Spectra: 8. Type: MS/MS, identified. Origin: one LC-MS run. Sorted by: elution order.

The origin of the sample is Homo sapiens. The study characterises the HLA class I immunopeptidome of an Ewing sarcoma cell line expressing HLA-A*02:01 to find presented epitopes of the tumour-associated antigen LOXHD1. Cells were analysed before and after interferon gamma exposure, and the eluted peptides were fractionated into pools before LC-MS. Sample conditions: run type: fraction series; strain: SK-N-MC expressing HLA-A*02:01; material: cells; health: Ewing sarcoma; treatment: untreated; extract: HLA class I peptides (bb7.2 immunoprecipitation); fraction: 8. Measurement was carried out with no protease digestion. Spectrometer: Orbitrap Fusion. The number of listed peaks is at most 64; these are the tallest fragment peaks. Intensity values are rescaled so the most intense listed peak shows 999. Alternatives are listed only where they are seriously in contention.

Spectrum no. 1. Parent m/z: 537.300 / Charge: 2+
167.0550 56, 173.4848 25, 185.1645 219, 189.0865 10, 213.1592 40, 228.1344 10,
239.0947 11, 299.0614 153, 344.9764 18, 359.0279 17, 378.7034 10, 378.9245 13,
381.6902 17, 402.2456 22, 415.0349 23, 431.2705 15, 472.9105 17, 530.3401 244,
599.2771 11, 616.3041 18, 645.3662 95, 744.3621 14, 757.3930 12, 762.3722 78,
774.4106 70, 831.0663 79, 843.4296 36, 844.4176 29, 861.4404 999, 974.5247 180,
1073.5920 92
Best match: VISEDKRQV (99%)
Monoisotopic mass: 1072.5877 Da | Order taken from the database: R7-V9
Ion assignments: 402.2456 y_3+ +RQV | 530.3401 y_4+ +K | 645.3662 y_5+ +D | 774.4106 y_6+ +E | 861.4404 y_7+ +S | 974.5247 y_8+ +I | 213.1592 b_2+ +VI | 228.1344 y_2-H2O+ | 378.7034 y_6-H2O++ | 843.4296 y_7-H2O+ | 844.4176 y_7-NH3+ | 185.1645 a_2+ | 1073.5920 precursor+

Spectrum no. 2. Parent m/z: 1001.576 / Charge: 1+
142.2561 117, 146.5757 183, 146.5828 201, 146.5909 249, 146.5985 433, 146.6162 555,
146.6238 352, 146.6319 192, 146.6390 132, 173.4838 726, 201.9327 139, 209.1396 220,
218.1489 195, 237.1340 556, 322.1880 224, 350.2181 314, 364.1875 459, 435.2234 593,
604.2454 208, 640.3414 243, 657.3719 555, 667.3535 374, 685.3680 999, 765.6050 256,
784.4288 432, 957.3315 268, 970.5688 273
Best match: SLYALHVKA (98%)
Monoisotopic mass: 1000.5706 Da | Order taken from the database: S1-Y3, L5-H6, K8-A9
Ion assignments: 218.1489 y_2+ +KA | 364.1875 b_3+ +SLY | 435.2234 b_4+ +A | 685.3680 b_6+ +LH | 784.4288 b_7+ +V | 667.3535 b_6-H2O+ | 657.3719 a_6+ | 322.1880 internal ALH | 350.2181 internal LHV

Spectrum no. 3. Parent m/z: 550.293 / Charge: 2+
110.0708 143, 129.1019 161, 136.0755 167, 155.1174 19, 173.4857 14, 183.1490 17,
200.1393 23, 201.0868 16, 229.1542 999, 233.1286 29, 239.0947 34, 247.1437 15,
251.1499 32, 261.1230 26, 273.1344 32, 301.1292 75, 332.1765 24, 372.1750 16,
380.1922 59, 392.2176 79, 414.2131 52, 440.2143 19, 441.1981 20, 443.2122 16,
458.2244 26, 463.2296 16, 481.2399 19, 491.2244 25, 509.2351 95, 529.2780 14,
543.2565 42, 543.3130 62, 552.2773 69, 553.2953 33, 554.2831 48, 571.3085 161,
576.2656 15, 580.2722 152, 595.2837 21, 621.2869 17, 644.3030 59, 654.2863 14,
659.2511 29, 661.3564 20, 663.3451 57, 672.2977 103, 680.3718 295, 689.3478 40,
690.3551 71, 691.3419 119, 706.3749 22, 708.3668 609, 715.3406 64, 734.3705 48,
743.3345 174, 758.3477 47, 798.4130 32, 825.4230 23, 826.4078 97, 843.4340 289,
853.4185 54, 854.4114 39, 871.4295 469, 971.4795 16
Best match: KAEELHYPL (99%)
Monoisotopic mass: 1098.5710 Da | Order taken from the database: P8-L9
Ion assignments: 229.1542 y_2+ +PL | 392.2176 y_3+ +Y | 529.2780 y_4+ +H | 971.4795 y_8+ | 200.1393 b_2+ +KA | 458.2244 b_4+ +EE | 571.3085 b_5+ +L | 708.3668 b_6+ +H | 871.4295 b_7+ +Y | 440.2143 b_4-H2O+ | 441.1981 b_4-NH3+ | 553.2953 b_5-H2O+ | 554.2831 b_5-NH3+ | 690.3551 b_6-H2O+ | 691.3419 b_6-NH3+ | 853.4185 b_7-H2O+ | 854.4114 b_7-NH3+ | 543.3130 a_5+ | 680.3718 a_6+ | 843.4340 a_7+ | 201.0868 internal AE | 233.1286 internal YP-CO | 251.1499 internal LH | 261.1230 internal YP | 273.1344 internal HY-CO | 301.1292 internal HY | 372.1750 internal EEL | 380.1922 internal ELH | 414.2131 internal LHY | 443.2122 internal AEEL | 509.2351 internal EELH | 543.2565 internal ELHY | 110.0708 H immonium | 136.0755 Y immonium

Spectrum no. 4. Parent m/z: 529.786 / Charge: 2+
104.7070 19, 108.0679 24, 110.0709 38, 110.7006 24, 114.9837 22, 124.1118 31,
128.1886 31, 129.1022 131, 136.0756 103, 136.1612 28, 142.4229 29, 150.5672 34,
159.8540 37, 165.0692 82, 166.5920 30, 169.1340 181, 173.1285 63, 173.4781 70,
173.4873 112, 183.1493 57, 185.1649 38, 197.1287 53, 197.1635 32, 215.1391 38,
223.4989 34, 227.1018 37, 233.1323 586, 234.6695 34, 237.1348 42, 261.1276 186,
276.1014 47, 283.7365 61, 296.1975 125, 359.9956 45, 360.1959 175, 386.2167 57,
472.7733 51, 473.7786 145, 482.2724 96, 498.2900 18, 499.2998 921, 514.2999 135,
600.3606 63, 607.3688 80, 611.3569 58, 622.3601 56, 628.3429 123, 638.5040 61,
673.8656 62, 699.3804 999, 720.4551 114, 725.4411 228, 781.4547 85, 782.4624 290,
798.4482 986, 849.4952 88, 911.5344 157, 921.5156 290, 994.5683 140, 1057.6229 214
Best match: M(+15.99)LVAEPRNL (99%)
Monoisotopic mass: 1057.5590 Da | Order taken from the database: P6-L9
Ion assignments: 499.2998 y_4+ | 628.3429 y_5+ +E | 699.3804 y_6+ +A | 798.4482 y_7+ +V | 911.5344 y_8+ +L | 261.1276 b_2+ +M(+15.99)L | 360.1959 b_3+ +V | 482.2724 y_4-NH3+ | 197.1287 b_2-CH4SO+ | 296.1975 b_3-CH4SO+ | 233.1323 a_2+ | 227.1018 internal EP

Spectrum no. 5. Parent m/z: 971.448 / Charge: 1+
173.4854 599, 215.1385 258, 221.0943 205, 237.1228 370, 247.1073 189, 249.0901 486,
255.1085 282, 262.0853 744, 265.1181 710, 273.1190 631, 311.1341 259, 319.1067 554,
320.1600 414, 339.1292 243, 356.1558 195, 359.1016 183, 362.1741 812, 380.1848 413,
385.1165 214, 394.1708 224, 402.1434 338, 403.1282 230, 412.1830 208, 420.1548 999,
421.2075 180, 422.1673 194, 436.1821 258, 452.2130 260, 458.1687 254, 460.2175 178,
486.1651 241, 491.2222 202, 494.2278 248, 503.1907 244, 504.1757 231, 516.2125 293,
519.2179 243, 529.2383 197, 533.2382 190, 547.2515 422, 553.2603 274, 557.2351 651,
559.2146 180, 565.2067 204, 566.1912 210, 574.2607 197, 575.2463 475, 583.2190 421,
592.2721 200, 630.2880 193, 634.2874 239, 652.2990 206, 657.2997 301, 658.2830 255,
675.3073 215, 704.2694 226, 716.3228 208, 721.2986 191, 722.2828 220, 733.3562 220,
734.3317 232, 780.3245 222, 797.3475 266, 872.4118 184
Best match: GVYTGNM(+15.99)TL (99%)
Monoisotopic mass: 970.4430 Da | Order taken from the database: G1-Y3, M7-L9
Ion assignments: 380.1848 y_3+ +M(+15.99)TL | 494.2278 y_4+ +N | 652.2990 y_6+ +TG | 320.1600 b_3+ +GVY | 421.2075 b_4+ +T | 592.2721 b_6+ +GN | 215.1385 y_2-H2O+ | 362.1741 y_3-H2O+ | 533.2382 y_5-H2O+ | 634.2874 y_6-H2O+ | 797.3475 y_7-H2O+ | 460.2175 b_5-H2O+ | 574.2607 b_6-H2O+ | 575.2463 b_6-NH3+ | 675.3073 b_7-CH4SO+ | 721.2986 b_7-H2O+ | 722.2828 b_7-NH3+

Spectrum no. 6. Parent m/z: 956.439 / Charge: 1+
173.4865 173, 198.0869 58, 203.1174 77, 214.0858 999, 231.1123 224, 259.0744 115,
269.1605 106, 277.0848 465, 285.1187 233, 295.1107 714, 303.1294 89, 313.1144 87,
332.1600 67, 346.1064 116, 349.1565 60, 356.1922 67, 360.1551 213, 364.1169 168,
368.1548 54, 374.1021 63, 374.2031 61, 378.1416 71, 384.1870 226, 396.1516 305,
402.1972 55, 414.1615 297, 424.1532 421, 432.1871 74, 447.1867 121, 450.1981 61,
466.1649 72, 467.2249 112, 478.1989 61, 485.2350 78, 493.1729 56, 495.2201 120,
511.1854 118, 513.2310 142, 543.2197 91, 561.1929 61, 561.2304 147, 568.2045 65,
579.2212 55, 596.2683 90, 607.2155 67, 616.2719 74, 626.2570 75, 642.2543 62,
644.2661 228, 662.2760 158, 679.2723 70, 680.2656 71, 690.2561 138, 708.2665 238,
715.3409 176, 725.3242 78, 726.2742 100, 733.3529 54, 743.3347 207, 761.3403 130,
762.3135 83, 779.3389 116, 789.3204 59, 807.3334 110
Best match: FM(+15.99)ESGGTVL (98%)
Monoisotopic mass: 955.4321 Da | Order taken from the database: F1-M2, G6-T7, V8-L9
Ion assignments: 295.1107 b_2+ +FM(+15.99) | 424.1532 b_3+ +E | 511.1854 b_4+ +S | 568.2045 b_5+ +G | 726.2742 b_7+ +GT | 231.1123 b_2-CH4SO+ | 360.1551 b_3-CH4SO+ | 447.1867 b_4-CH4SO+ | 493.1729 b_4-H2O+ | 561.2304 b_6-CH4SO+ | 607.2155 b_6-H2O+ | 662.2760 b_7-CH4SO+ | 708.2665 b_7-H2O+ | 761.3403 b_8-CH4SO+ | 807.3334 b_8-H2O+ | 303.1294 internal SGGT | 346.1064 internal M(+15.99)ES-H2O | 364.1169 internal M(+15.99)ES

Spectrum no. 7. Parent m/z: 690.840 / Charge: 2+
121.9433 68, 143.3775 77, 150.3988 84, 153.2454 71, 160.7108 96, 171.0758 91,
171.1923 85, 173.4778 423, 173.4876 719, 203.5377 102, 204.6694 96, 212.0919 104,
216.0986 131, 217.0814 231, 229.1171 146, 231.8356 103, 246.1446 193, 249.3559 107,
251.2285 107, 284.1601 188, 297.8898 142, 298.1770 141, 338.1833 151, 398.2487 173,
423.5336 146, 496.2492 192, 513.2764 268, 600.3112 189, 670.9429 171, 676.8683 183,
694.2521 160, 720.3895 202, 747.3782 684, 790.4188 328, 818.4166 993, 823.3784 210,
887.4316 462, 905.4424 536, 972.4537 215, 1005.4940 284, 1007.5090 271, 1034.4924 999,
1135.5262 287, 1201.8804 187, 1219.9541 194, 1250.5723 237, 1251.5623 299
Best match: RLQDSFASETNL (99%)
Monoisotopic mass: 1379.6681 Da | Order taken from the database: R1-Q3, N11-L12
Ion assignments: 246.1446 y_2+ +NL | 398.2487 b_3+ +RLQ | 513.2764 b_4+ +D | 600.3112 b_5+ +S | 747.3782 b_6+ +F | 818.4166 b_7+ +A | 905.4424 b_8+ +S | 1034.4924 b_9+ +E | 1135.5262 b_10+ +T | 229.1171 y_2-NH3+ | 496.2492 b_4-NH3+ | 887.4316 b_8-H2O+ | 790.4188 a_7+ | 216.0986 internal TN | 217.0814 internal SE

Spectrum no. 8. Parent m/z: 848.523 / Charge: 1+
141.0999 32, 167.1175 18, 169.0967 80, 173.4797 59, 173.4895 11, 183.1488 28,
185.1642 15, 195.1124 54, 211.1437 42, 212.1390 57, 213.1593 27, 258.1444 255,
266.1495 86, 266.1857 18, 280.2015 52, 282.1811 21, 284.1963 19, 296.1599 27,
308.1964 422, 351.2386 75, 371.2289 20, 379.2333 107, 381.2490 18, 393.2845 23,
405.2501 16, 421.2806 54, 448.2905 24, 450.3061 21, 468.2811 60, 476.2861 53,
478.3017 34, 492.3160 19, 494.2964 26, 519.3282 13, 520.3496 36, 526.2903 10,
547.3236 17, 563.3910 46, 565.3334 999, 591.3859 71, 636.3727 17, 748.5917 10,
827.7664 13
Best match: LVAPPLPAA (99%)
Monoisotopic mass: 847.5167 Da | Order taken from the database: L1-V2, P7-A9
Ion assignments: 258.1444 y_3+ +PAA | 371.2289 y_4+ +L | 468.2811 y_5+ +P | 565.3334 y_6+ +P | 636.3727 y_7+ +A | 213.1593 b_2+ +LV | 284.1963 b_3+ +A | 381.2490 b_4+ +P | 478.3017 b_5+ +P | 591.3859 b_6+ +L | 185.1642 a_2+ | 450.3061 a_5+ | 563.3910 a_6+ | 167.1175 internal PP-CO | 169.0967 internal AP | 183.1488 internal PL-CO | 195.1124 internal PP | 211.1437 internal PL | 266.1495 internal APP | 282.1811 internal LPA | 308.1964 internal PPL | 379.2333 internal APPL | 405.2501 internal PPLP | 476.2861 internal PPLPA